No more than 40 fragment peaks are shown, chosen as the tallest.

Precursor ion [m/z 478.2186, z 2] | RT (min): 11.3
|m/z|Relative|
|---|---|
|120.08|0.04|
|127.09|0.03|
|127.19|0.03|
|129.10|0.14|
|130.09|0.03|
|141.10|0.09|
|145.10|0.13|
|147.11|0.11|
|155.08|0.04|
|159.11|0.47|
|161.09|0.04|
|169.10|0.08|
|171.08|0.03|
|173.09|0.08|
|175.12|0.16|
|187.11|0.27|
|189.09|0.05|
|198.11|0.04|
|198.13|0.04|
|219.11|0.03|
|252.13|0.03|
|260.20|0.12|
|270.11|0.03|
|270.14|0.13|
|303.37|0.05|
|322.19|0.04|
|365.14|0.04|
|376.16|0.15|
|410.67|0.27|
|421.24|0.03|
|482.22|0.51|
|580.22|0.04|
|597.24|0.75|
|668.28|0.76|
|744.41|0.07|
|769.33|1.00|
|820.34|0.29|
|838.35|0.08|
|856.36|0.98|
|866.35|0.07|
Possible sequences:
1) VSTADC(cam)FR | 0.99
Elemental formula: C39H62N12O14S
Bonds covered: 7 of 7
Species: Stylophora pistillata
Order not fixed by the main ion series: none
Peak annotations:
- 120.08: imm F
- 145.10: internal TA-CO
- 155.08: internal TA-H2O
- 159.11: a2
- 161.09: internal ST-CO
- 169.10: b2-H2O
- 171.08: internal ST-H2O
- 173.09: internal TA
- 175.12: y1
- 187.11: b2
- 189.09: internal ST
- 270.14: b3-H2O
- 322.19: y2
- 376.16: y6-H2O²⁺
- 482.22: y3
- 580.22: y4-NH3
- 597.24: y4
- 668.28: y5
- 769.33: y6
- 838.35: y7-H2O
- 856.36: y7

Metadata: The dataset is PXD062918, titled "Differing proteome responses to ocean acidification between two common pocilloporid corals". The sample is from Stylophora pistillata. Sample details: material: whole body tissue; treatment: seawater pCO2 ~480 ppm (control); time: 62 days; medium: seawater at 28 C; method: Q Exactive HF, label-free. Peptides were produced with trypsin as the protease. The fragmentation method was HCD.